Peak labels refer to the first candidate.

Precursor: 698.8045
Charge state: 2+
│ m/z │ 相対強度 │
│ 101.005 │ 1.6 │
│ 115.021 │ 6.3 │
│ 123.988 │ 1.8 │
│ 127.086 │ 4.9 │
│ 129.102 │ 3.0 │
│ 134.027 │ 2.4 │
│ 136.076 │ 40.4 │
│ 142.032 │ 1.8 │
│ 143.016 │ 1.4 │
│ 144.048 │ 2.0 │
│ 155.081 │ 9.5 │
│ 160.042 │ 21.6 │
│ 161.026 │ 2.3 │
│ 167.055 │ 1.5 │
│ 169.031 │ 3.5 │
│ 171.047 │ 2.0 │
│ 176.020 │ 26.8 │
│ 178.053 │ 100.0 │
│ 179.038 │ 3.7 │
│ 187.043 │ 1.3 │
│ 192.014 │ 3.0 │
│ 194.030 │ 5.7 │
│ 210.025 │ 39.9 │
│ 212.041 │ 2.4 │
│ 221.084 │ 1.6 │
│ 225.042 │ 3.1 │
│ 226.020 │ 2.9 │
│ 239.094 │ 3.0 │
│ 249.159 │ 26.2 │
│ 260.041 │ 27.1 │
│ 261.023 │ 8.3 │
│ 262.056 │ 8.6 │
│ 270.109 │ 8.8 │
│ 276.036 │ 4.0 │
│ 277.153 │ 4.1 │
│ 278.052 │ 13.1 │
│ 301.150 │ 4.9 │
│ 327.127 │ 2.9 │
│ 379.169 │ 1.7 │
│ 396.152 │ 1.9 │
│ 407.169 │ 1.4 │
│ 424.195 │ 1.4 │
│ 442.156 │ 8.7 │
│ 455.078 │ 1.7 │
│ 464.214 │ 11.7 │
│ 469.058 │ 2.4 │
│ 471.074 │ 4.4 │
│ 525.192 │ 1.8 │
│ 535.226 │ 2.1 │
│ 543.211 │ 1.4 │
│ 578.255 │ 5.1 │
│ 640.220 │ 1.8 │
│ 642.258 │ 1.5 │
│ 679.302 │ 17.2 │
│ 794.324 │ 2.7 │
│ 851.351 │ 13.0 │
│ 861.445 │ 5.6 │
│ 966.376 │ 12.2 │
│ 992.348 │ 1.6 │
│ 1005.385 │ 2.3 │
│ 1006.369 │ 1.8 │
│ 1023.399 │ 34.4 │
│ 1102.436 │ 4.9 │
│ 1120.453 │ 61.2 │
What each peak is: y11+ 1120.45 | imm(Y) 136.08 | y10+ 1023.40 | a2+ 249.16 | y6+ 679.30 | y8+ 851.35 | y9+ 966.38 | y4+ 464.21 | internal PGD 270.11 | internal PGDGD 442.16 | y5+ 578.26 | y3+ 301.15 | y11-H2O+ 1102.44 | b2+ 277.15 | y1-H2O+ 129.10 | internal PGDG 327.13 | y7+ 794.32 | y10-H2O+ 1005.39 | y10-NH3+ 1006.37 | y12++ 642.26
Proposed sequence: IYPGDGDTNYN[Ammonia-loss]GK (confidence 0.70)
Observed mass: 1395.594 Da

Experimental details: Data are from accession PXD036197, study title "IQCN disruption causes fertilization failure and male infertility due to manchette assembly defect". The specimen is from Mus musculus. Conditions of this sample: strain: C57BL/6J; material: testis; time: 8 weeks of age; extract: calmodulin immunoprecipitation eluate. Peptides were produced with trypsin as the protease. Source instrument: Q Exactive HF. Fragment peaks have been charge-reduced to 1+ wherever their charge could be determined.